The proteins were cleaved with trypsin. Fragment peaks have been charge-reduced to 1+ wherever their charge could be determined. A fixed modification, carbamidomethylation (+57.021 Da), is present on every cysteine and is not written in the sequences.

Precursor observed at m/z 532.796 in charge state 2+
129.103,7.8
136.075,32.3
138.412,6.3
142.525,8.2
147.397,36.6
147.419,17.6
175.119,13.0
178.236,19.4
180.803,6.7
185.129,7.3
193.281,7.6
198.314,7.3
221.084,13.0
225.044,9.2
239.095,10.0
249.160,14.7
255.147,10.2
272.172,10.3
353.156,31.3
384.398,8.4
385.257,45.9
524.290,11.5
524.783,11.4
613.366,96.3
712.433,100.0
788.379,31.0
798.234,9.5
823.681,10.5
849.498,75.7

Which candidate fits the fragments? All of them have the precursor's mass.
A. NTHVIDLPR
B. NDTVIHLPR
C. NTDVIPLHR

A = NTHVIDLPR.

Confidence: 0.99
Fragment assignments: 175.119 y1; 272.172 y2; 385.257 y3; 613.366 y5; 712.433 y6; 849.498 y7; 353.156 b3; 255.147 y2-NH3; 524.290 prec-NH3 2+